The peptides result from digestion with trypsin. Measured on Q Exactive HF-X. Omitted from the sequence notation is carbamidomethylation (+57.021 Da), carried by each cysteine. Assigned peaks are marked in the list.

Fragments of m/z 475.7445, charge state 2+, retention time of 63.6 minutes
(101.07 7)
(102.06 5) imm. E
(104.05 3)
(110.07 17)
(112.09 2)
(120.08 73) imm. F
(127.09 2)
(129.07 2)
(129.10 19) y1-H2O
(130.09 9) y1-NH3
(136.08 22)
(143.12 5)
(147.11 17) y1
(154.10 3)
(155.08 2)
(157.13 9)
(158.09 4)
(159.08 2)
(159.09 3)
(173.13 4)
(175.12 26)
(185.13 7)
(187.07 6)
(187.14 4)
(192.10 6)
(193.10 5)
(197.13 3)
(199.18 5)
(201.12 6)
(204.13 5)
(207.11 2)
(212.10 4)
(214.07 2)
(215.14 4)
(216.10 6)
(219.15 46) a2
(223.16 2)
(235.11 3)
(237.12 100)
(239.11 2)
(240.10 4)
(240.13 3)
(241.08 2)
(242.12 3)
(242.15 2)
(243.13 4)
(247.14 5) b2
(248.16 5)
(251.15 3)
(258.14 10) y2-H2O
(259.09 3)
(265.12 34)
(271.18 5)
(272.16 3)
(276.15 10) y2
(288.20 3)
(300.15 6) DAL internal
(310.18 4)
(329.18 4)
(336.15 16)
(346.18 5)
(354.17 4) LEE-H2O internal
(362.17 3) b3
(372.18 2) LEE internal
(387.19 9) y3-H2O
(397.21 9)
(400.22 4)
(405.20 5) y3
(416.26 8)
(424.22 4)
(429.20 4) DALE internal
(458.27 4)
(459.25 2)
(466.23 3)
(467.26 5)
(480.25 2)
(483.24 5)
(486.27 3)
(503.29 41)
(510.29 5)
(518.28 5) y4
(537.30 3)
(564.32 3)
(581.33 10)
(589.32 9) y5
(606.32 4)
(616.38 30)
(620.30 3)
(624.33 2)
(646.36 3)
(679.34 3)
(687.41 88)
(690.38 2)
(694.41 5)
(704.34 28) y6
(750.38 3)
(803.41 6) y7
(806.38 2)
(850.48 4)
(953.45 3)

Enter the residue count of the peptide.
Length: 8 residues.

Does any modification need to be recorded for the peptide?
None to report.

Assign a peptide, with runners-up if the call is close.
FVDALEEK
Conf.: firm, 99%

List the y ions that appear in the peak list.
y1, y2, y3, y4, y5, y6 and y7.

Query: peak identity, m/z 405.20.
m/z 405.20 represents y3, namely the last 3 residues (EEK), charge 1+.